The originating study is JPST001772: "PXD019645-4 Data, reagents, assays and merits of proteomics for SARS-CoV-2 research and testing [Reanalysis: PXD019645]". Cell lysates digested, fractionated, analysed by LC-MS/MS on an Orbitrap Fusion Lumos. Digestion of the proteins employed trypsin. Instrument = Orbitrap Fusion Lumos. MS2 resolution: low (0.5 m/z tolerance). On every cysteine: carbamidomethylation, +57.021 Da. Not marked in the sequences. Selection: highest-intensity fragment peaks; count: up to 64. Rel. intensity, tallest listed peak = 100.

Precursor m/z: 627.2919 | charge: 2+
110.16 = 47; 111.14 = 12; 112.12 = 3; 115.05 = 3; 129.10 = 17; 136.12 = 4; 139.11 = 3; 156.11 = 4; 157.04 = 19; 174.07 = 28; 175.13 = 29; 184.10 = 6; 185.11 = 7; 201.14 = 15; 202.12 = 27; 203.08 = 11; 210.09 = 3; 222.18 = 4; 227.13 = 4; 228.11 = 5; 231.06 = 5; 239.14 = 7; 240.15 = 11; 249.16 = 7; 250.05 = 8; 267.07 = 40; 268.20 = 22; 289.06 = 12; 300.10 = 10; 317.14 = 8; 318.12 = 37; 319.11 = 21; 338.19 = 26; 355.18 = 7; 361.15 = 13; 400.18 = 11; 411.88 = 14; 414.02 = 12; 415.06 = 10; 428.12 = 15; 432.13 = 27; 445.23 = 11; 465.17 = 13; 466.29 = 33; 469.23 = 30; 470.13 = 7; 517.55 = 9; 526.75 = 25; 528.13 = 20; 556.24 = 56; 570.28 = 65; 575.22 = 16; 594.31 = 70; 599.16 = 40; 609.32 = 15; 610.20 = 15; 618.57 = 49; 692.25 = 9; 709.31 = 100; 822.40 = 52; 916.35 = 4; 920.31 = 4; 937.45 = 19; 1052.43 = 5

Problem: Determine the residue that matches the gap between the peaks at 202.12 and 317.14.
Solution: Observed 115.02, residue mass 115.03, matched to aspartate (D).

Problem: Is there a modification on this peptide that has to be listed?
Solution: No, none.

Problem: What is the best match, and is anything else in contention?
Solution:
1. NSDDIDKQYR, probability 0.99

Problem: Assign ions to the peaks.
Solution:
136.12,imm(Y)
157.04,y1-18
174.07,a2
175.13,y1
184.10,b2-18
185.11,b2-17
202.12,b2
289.06,a3
300.10,b3-17
317.14,b3
338.19,y2
355.18,y5^2+
411.88,y6^2+
414.02,b4-18
432.13,b4
466.29,y3
469.23,y7^2+
526.75,y8^2+
528.13,b5-17
570.28,y9^2+
594.31,y4
618.57,prec-18^2+
709.31,y5
822.40,y6
916.35,b8
937.45,y7
1052.43,y8

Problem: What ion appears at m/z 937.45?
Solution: That peak, m/z 937.45, is y7: the last 7 residues (DIDKQYR), charge 1+.

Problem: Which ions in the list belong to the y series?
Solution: y1, y2, y3, y4, y5, y6, y7, y8 and y9.